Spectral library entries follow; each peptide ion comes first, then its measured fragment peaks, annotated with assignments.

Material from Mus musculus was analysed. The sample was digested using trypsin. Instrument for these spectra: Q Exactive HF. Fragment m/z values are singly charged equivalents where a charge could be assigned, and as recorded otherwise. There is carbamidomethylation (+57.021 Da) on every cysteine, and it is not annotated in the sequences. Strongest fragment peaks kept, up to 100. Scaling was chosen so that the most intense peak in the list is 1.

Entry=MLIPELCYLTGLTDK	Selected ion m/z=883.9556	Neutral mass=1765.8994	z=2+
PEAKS
217.136 <1.00> <a(2)>
245.131 <0.91> <b(2)>
911.494 <0.81>
227.102 <0.46>
341.218 <0.27>
1070.521 <0.26> <y(9)>
213.086 <0.26>
199.107 <0.24>
340.185 <0.24> <internal IPE>
634.333 <0.22> <y(6)>
167.081 <0.22>
326.168 <0.22>
1183.609 <0.21> <y(10)>
1409.687 <0.21>
1410.707 <0.19> <y(12)+i>
136.075 <0.17> <immonium Y>
1409.701 <0.16> <y(12)>
910.489 <0.16> <y(8)>
133.085 <0.16>
133.042 <0.15> <immonium C(cam)>
765.386 <0.13>
1184.591 <0.13>
363.187 <0.13> <y(3)>
281.124 <0.12>
212.102 <0.12>
185.092 <0.12>
533.295 <0.11> <y(5)>
380.194 <0.11>
747.420 <0.11> <y(7)>
1145.636 <0.11>
814.433 <0.11>
224.102 <0.10>
166.086 <0.10>
159.091 <0.09>
172.115 <0.09>
776.368 <0.09> <internal PELCYL>
242.076 <0.08>
155.081 <0.08>
262.139 <0.08> <y(2)>
130.086 <0.08> <y(1)-NH3>
215.139 <0.07>
244.165 <0.07>
169.096 <0.07>
210.025 <0.07>
783.396 <0.07>
409.210 <0.07>
266.150 <0.07>
441.210 <0.07>
274.122 <0.07>
187.143 <0.07>
147.112 <0.07> <y(1)>
500.215 <0.06> <internal PELC>
244.093 <0.06>
1092.470 <0.06>
157.097 <0.06>
325.189 <0.06>
850.436 <0.06>
1024.569 <0.06>
616.342 <0.06>
280.111 <0.06>
358.216 <0.06> <b(3)>
437.191 <0.06>
240.134 <0.06>
1031.593 <0.05>
178.052 <0.05>
185.129 <0.05>
324.099 <0.05>
413.213 <0.05>
686.343 <0.05>
449.243 <0.05>
662.270 <0.05>
177.110 <0.05>
157.133 <0.05>
298.174 <0.05>
130.065 <0.05>
201.087 <0.04>
198.086 <0.04>
171.112 <0.04>
200.108 <0.04>
Confidence: confident

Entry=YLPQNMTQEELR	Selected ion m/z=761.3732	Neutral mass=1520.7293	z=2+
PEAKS
178.053 <1.00>
210.025 <0.78>
599.116 <0.54>
185.164 <0.46>
1020.473 <0.37> <y(8)>
1245.588 <0.34> <y(10)>
1307.649 <0.27>
136.075 <0.23> <immonium Y>
549.933 <0.22>
226.118 <0.22>
213.159 <0.20>
775.391 <0.20> <y(6)>
176.019 <0.18>
388.084 <0.18>
160.042 <0.16>
249.159 <0.16> <a(2)>
1178.613 <0.15>
681.041 <0.15>
234.022 <0.14>
580.306 <0.14>
299.059 <0.13>
260.041 <0.13>
147.112 <0.12>
679.046 <0.12>
175.119 <0.11> <y(1)>
203.019 <0.11>
288.201 <0.11> <y(2)>
129.102 <0.10>
1178.602 <0.10>
115.086 <0.10>
186.123 <0.09>
340.161 <0.09>
1091.561 <0.09>
558.320 <0.08>
134.993 <0.08>
1179.581 <0.08>
906.430 <0.08> <y(7)>
130.086 <0.08>
470.012 <0.07>
1228.556 <0.07> <y(10)-NH3>
212.040 <0.07>
179.037 <0.07>
704.358 <0.07>
1092.579 <0.06>
240.098 <0.06>
242.149 <0.06>
302.049 <0.06>
468.010 <0.06>
1131.493 <0.06> <y(9)-NH3>
194.030 <0.06>
198.124 <0.06>
963.481 <0.06>
243.134 <0.06>
674.346 <0.06> <y(5)>
807.422 <0.05>
962.476 <0.05>
115.021 <0.05>
390.101 <0.05>
214.118 <0.05>
546.286 <0.05> <y(4)>
110.071 <0.05>
1034.558 <0.04>
192.014 <0.04>
338.208 <0.04>
187.042 <0.04>
565.765 <0.04> <y(9)-H2O^2>
1159.492 <0.04>
215.138 <0.04>
118.998 <0.04>
201.122 <0.04>
513.082 <0.04>
120.081 <0.04>
1373.674 <0.04>
342.201 <0.04>
621.300 <0.04>
229.117 <0.04>
705.875 <0.04>
1148.524 <0.04> <y(9)>
211.009 <0.04>
161.026 <0.04>
708.364 <0.04>
645.316 <0.04>
605.783 <0.04>
907.448 <0.03>
147.076 <0.03>
144.048 <0.03>
1050.510 <0.03>
1173.588 <0.03>
388.162 <0.03>
1289.634 <0.03>
243.109 <0.03>
211.144 <0.03>
187.024 <0.03>
212.021 <0.03>
133.060 <0.03>
417.033 <0.03>
192.998 <0.03>
327.204 <0.03>
1003.433 <0.03> <y(8)-NH3>
150.058 <0.03>
Confidence: confident